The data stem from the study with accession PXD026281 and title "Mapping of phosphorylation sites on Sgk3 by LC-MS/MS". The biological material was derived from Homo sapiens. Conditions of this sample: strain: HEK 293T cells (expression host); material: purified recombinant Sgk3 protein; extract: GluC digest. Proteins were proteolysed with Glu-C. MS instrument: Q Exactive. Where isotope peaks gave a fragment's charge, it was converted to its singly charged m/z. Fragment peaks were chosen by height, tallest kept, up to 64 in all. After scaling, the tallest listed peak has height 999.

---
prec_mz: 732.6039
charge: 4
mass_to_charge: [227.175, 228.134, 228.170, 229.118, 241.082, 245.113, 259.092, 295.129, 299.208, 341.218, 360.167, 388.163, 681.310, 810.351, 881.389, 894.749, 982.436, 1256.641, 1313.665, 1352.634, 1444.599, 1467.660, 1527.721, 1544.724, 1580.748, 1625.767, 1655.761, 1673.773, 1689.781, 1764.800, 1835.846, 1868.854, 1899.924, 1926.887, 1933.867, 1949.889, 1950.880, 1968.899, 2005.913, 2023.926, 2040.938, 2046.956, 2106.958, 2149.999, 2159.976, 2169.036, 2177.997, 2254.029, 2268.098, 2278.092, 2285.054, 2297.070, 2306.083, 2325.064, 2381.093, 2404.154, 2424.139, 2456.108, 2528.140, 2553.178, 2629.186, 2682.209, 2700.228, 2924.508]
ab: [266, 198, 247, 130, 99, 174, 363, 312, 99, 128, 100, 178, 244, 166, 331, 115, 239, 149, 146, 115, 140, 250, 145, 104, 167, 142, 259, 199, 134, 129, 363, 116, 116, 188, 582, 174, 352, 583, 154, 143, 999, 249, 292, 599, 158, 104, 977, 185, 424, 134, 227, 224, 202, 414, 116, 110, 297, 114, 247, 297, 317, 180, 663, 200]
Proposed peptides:
  VKATAGDTHLGGEDFDNRLVNH(cam)FVEE	very low, 30%
  other	medium, 70%
Fragment ions:
* 2700.23 = y24
* 1933.87 = y16
* 259.09 = y2-H2O
* 2629.19 = y23
* 2046.96 = y17
* 2528.14 = y22
* 228.17 = b2
* 2285.05 = y19
* 228.13 = internal LGG
* 2682.21 = y24-H2O
* 1313.67 = y10
* 1352.63 = b14
* 299.21 = b3